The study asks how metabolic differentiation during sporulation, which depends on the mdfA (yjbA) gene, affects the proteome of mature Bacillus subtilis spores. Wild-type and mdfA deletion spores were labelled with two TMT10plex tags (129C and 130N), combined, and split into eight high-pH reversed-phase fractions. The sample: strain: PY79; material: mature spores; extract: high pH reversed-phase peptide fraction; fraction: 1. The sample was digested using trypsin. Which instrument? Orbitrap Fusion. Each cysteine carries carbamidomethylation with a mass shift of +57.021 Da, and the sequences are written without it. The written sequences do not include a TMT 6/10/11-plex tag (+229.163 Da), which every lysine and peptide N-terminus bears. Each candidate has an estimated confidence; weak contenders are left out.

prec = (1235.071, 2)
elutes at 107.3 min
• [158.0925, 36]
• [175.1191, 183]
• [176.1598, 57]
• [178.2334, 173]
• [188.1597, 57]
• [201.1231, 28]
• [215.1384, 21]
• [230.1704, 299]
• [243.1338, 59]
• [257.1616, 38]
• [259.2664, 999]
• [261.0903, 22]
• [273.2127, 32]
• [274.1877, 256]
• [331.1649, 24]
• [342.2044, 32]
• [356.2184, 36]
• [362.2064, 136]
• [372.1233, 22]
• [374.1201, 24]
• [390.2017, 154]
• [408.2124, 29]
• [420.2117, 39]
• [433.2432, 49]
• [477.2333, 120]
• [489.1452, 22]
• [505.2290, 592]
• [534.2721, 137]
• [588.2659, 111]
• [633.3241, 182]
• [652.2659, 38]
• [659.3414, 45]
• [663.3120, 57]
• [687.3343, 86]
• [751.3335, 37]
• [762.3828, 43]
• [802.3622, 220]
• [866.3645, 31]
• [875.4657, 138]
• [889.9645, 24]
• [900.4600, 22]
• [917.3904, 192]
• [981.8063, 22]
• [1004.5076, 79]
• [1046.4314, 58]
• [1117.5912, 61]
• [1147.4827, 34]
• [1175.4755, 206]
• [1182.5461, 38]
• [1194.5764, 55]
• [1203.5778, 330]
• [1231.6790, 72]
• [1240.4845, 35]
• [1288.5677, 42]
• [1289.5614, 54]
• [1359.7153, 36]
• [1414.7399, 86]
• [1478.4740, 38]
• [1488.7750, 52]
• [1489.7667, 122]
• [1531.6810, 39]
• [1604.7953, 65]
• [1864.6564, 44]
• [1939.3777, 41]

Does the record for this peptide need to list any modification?
Yes, as follows: oxidation on M3.

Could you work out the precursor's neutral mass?
First m/z − 1.00728, then × 2: 2468.127 Da.

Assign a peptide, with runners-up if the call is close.
CDM(ox)VDDEELLELVEMEVR
Posterior probability: 99%

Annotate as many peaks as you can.
158.0925: y1-NH3, 175.1191: y1, 230.1704: intact tag, 257.1616: y2-NH3, 274.1877: y2, 342.2044: internal ELV, 356.2184: internal ELL, 362.2064: a1, 374.1201: internal DEE, 390.2017: b1, 477.2333: a2, 489.1452: internal DDEE, 505.2290: b2, 534.2721: y4, 588.2659: b3-CH4SO, 652.2659: b3, 663.3120: y5, 687.3343: b4-CH4SO, 751.3335: b4, 762.3828: y6, 802.3622: b5-CH4SO, 866.3645: b5, 875.4657: y7, 917.3904: b6-CH4SO, 1004.5076: y8, 1046.4314: b7-CH4SO, 1117.5912: y9, 1175.4755: b8-CH4SO, 1359.7153: y11, 1488.7750: y12

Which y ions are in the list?
y1, y2, y4, y5, y6, y7, y8, y9, y11 and y12.